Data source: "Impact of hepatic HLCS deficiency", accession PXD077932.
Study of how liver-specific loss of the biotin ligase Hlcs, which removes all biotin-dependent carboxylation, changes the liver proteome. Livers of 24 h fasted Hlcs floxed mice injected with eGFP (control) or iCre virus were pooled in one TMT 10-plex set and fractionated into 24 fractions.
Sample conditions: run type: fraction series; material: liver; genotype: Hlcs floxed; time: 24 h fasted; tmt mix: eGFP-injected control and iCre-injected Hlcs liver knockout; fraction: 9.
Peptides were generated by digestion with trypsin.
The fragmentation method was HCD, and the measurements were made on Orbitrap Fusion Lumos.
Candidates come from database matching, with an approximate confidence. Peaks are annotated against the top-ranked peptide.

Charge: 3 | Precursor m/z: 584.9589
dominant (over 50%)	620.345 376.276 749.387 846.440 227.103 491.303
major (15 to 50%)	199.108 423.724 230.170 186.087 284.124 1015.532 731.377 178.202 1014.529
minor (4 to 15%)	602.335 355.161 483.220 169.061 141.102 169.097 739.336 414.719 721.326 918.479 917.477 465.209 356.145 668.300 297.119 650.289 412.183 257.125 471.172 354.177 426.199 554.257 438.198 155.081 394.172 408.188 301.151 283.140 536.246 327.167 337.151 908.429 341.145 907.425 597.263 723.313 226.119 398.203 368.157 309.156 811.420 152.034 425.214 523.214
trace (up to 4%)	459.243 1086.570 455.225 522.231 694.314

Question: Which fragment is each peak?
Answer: {"376.276": "y1 +K[TMT6plex]", "491.303": "y2 +D", "620.345": "y3 +E", "749.387": "y4 +E", "846.440": "y5 +P", "423.724": "y5++", "917.477": "y6 +A", "459.243": "y6++", "1014.529": "y7 +P", "186.087": "b2 +GQ", "257.125": "b3 +A", "597.263": "b7", "668.300": "b8 +A", "739.336": "b9 +A", "907.425": "b11 +PA", "602.335": "y3-H2O", "731.377": "y4-H2O", "414.719": "y5-H2O++", "169.061": "b2-NH3", "297.119": "b4-NH3", "394.172": "b5-NH3", "522.231": "b6-H2O", "523.214": "b6-NH3", "650.289": "b8-H2O", "721.326": "b9-H2O", "141.102": "int(AP-CO)", "155.081": "int(GP)", "169.097": "int(AP)", "199.108": "int(PE-CO)", "226.119": "int(AGP)", "227.103": "int(PE)", "284.124": "int(GPE)", "341.145": "int(GPEG)", "354.177": "int(QAGP)", "355.161": "int(AGPE)", "356.145": "int(PEE)", "426.199": "int(PEGAA)", "471.172": "int(PEED)", "230.170": "cleaved tag", "908.429": "b11 iso1", "918.479": "y6 iso1"}

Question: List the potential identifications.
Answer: {"GQAGPEGAAPAPEEDK[TMT6plex]": "very high, 99%"}

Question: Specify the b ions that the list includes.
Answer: b2, b3, b7, b8, b9 and b11.

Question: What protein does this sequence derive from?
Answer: Hypoxia up-regulated protein 1 (Hyou1, Q9JKR6), residues 670 to 685.

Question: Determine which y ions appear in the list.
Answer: y1, y2, y3, y4, y5, y6 and y7.